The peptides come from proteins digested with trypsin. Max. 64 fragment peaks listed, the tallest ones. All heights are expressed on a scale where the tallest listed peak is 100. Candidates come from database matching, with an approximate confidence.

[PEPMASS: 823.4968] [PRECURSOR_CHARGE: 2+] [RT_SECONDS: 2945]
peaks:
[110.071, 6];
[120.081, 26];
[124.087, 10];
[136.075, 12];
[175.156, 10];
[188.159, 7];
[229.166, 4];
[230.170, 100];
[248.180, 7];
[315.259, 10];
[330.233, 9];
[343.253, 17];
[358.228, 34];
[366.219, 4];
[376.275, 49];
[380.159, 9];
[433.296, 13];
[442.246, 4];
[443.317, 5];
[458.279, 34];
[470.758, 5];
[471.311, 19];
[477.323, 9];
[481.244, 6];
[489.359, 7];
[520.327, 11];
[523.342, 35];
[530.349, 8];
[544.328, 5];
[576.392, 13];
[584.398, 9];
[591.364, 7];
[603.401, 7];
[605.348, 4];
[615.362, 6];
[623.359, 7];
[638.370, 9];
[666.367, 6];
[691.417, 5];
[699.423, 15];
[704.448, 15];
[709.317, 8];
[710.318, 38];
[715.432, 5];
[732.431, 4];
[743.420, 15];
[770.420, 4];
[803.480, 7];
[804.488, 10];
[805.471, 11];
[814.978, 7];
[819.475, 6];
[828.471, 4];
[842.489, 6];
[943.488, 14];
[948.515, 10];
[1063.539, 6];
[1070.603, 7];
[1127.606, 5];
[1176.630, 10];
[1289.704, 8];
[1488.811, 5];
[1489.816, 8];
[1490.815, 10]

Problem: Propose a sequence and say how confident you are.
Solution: [+229.1629]-LSNAQVIDVTK[+229.1629], 99%

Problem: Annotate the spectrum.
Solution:
intact tag: 230.170
y1+: 376.275
b1+: 343.253
b5+: 743.420
y3+: 576.392
a1+: 315.259
y2+: 477.323
b8+: 1070.603
p-NH3++: 814.978
b4+: 615.362
b6+: 842.489
y4+: 691.417
b3+: 544.328
a5+: 715.432
Looks chimeric with: [+229.1629]-QIIDEDLASGK[+229.1629]/2 at m/z 823.97, with y2+ 433.296, b2+ 471.311, y3+ 520.327, b3+ 584.398, y4+ 591.364, b4+ 699.423, y5+ 704.448, y6+ 819.475, b6+ 943.488, y7+ 948.515, y8+ 1063.539, b8+ 1127.606, y9+ 1176.630, y10+ 1289.704